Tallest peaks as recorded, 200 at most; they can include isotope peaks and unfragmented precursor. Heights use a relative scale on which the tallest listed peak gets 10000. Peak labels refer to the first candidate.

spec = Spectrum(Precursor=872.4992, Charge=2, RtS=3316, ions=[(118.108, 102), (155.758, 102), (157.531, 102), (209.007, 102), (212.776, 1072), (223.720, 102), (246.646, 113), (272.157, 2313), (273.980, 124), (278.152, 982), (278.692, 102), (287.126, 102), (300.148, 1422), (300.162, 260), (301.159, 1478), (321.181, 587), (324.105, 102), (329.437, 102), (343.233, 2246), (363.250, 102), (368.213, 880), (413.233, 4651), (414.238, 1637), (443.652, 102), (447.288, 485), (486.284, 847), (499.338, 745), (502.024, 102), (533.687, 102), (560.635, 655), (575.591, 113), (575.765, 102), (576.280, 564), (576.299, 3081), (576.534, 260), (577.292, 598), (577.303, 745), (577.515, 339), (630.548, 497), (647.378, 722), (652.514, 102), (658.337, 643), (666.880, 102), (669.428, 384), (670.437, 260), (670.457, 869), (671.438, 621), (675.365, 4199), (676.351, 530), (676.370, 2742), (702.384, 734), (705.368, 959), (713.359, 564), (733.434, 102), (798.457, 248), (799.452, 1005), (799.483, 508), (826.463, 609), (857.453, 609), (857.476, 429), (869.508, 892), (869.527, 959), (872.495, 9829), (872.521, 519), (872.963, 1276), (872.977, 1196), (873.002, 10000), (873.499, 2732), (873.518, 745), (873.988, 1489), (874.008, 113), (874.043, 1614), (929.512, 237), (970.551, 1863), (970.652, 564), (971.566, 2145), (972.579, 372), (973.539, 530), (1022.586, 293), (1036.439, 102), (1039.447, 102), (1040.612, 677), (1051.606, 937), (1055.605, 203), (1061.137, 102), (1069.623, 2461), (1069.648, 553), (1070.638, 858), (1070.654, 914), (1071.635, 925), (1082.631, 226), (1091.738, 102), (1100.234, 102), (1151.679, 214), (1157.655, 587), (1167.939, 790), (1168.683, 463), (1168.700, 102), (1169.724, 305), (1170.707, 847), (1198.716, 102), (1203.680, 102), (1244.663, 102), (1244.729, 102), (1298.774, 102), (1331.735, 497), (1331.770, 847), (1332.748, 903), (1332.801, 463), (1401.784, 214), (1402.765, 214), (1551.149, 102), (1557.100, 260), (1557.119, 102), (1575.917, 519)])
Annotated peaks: 343.233 y3 +PVK; 499.338 y4 +R; 669.428 y6 +GL; 869.527 y8 +AE; 970.551 y9 +T; 1069.648 y10 +V; 1168.700 y11 +V; 1331.770 y12 +Y; 300.148 b2 +(cam)-LE; 413.233 b3 +I; 576.299 b4 +Y; 675.365 b5 +V; 1401.784 b12; 799.452 b14 2+ +PV; 1051.606 y10-H2O; 1151.679 y11-NH3; 857.476 b7-H2O; 272.157 a2; 647.378 a5; 872.495 precursor 2+; 414.238 b3 isotope; 577.303 b4 isotope; 670.437 y6 isotope; 676.370 b5 isotope
Sequence: (cam)-LEIYVVTAEGLRPVK (prob. 75%)
Observed mass: 1742.984 Da

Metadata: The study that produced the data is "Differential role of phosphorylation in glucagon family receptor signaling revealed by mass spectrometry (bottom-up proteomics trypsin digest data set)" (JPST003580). Source species: Homo sapiens. The sample: strain: FreeStyle 293-F; material: cells; treatment: vehicle (DMSO); time: 10 min. For digestion, trypsin was used.